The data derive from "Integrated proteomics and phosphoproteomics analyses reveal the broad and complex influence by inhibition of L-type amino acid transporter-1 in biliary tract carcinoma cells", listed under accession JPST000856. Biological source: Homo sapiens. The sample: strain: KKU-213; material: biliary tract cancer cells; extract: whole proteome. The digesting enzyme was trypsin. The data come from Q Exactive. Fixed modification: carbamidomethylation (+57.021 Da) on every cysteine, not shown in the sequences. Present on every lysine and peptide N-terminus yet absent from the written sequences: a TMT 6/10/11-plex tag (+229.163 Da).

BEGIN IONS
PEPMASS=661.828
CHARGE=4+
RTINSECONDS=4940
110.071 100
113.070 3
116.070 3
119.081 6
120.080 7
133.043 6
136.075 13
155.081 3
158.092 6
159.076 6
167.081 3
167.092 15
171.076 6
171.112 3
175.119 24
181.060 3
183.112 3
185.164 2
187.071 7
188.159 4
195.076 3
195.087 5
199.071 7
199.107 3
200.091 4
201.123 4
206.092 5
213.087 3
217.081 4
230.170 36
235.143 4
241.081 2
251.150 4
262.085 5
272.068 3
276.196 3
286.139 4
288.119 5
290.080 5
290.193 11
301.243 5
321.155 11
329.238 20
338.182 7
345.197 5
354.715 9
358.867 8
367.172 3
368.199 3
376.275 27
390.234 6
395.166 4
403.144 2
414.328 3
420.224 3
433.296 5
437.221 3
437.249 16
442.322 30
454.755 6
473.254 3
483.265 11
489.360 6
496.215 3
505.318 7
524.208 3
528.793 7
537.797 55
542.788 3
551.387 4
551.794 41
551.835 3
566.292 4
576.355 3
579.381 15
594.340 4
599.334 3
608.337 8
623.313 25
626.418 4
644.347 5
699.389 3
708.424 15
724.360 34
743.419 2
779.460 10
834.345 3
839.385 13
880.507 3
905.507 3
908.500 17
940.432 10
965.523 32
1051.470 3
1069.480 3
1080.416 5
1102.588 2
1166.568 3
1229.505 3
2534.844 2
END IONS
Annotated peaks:
175.119	y1
338.182	y2
437.249	y3
566.292	y4
623.313	y5
724.360	y6
839.385	y7
940.432	y8
1069.480	y9
1229.505	y10
329.238	b1
442.322	b2
579.381	b3
290.193	b3^2+
708.424	b4
354.715	b4^2+
779.460	b5
390.234	b5^2+
908.500	b6
454.755	b6^2+
965.523	b7
483.265	b7^2+
1102.588	b8
551.794	b8^2+
368.199	b8^3+
608.337	b9^2+
158.092	y1-NH3
321.155	y2-NH3
420.224	y3-NH3
1051.470	y9-H2O
542.788	b8-H2O^2+
599.334	b9-H2O^2+
699.389	b11-H2O^2+
301.243	a1
414.328	a2
551.387	a3
880.507	a6
159.076	internal TG
167.092	internal GH-CO
183.112	internal VT-H2O
187.071	internal EG
195.087	internal GH
199.071	internal TN(deam)-H2O
201.123	internal VT
217.081	internal TN(deam)
251.150	internal LH
262.085	internal TC
272.068	internal CE-H2O
286.139	internal GEV
288.119	internal TGE
290.080	internal CE
395.166	internal AEGH
403.144	internal N(deam)TGE
110.071	imm. H
133.043	imm. C(cam)
136.075	imm. Y
230.170	whole tag
Likeliest peptide: VLHEAEGHIVTCETN(deam)TGEVYR
Posterior probability: 0.99
Calculated monoisotopic mass: 2643.2802 Da | Intensity explained: 73% | Backbone bonds with an ion: 19 of 20 | Organism: Homo sapiens | Neutral mass: 2643.283 Da